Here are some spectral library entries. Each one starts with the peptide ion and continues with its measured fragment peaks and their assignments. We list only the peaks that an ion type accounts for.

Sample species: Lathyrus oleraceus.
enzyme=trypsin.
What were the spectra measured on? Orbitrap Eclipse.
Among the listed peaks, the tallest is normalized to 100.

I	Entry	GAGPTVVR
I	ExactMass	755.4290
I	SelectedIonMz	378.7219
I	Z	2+
[70.065,70] <immonium P>
[72.081,6] <immonium V>
[74.060,2] <immonium T>
[101.071,48] <a2>
[112.087,3] <immonium R-17>
[127.086,36] <internal GP-28>
[129.066,17] <b2>
[155.081,19] <internal GP>
[158.092,6] <a3>
[171.113,6] <internal PT-28>
[171.149,2] <internal VV-28>
[173.129,12] <internal TV-28>
[175.119,48] <y1>
[181.097,3] <internal PT-18>
[183.113,5] <internal TV-18>
[186.087,6] <b3>
[199.108,5] <internal PT>
[199.144,2] <internal VV>
[201.123,6] <internal TV>
[228.650,10] <y4-18(2+)>
[238.119,4] <internal GPT-18>
[256.129,8] <internal GPT>
[257.161,6] <y2-17>
[274.188,28] <y2>
[277.176,2] <y5-18(2+)>
[280.166,3] <internal PTV-18>
[286.182,54] <y5(2+)>
[298.179,2] <internal PTV>
[300.192,3] <internal TVV>
[305.688,16] <y6-18(2+)>
[306.180,2] <y6-17(2+)>
[314.693,3] <y6(2+)>
[356.231,2] <y3-17>
[369.718,27] <parent-18(2+)>
[373.256,50] <y3>
[456.293,6] <y4-18>
[465.245,3] <b6-18>
[474.304,100] <y4>
[553.345,4] <y5-18>
[571.357,38] <y5>
[610.367,4] <y6-18>
[611.353,4] <y6-17>
[628.378,61] <y6>
Certainty: very strong, 99%

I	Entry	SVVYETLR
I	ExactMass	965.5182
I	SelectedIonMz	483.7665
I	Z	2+
[84.044,5] <immonium E-18>
[86.096,15] <immonium L/I>
[102.055,1] <immonium E>
[136.076,16] <immonium Y>
[158.092,2] <y1-17>
[159.113,100] <a2>
[175.119,12] <y1>
[187.108,28] <b2>
[187.145,2] <internal TL-28>
[215.140,1] <internal TL>
[235.144,11] <internal VY-28>
[263.139,3] <internal VY>
[265.118,1] <internal YE-28>
[271.177,3] <y2-17>
[286.177,3] <b3>
[288.204,2] <y2>
[293.114,2] <internal YE>
[341.182,2] <y5(2+)>
[372.225,3] <y3-17>
[376.149,1] <internal YET-18>
[389.251,12] <y3>
[392.182,1] <internal VYE>
[394.161,2] <internal YET>
[493.231,1] <internal VYET>
[500.284,3] <y4-18>
[501.267,2] <y4-17>
[518.294,28] <y4>
[663.346,2] <y5-18>
[664.329,2] <y5-17>
[681.356,70] <y5>
[762.412,1] <y6-18>
[763.397,1] <y6-17>
[780.424,80] <y6>
Certainty: very strong, 99%